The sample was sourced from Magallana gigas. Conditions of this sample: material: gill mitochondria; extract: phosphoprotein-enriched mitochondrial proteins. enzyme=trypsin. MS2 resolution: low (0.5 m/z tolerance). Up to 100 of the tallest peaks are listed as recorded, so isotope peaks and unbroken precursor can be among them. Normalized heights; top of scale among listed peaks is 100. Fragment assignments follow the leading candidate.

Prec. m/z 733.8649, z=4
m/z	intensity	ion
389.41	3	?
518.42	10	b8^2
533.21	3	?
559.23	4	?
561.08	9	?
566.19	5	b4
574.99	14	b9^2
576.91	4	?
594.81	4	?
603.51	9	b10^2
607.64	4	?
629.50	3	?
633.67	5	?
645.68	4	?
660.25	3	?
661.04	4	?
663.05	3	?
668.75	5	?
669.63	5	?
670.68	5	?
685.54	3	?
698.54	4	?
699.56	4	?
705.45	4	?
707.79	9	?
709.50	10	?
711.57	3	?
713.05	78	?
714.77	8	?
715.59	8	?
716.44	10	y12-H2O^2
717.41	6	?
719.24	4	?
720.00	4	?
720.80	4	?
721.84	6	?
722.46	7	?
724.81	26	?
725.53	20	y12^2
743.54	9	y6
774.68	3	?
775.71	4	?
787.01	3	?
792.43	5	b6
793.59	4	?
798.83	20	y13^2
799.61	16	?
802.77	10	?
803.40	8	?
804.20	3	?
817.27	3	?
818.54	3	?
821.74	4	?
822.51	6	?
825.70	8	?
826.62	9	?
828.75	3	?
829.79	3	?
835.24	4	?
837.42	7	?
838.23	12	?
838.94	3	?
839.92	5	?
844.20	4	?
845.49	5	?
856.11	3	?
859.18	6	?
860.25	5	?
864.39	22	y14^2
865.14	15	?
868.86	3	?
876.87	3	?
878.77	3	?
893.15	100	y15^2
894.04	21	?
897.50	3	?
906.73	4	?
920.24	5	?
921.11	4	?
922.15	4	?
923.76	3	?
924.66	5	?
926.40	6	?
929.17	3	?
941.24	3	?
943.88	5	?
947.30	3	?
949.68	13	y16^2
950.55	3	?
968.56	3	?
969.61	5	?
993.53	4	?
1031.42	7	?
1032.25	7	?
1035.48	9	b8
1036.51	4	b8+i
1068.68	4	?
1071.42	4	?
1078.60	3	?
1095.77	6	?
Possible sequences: {"NWQHIIDQIGMFC(+57.02)FTGLKPDQVER": "90%"}
Elemental formula: C131H198N36O37S2 | Monoisotopic mass: 2931.4160 Da | Precursor error: +4.9 ppm | Cleavages seen: 8 of 23 | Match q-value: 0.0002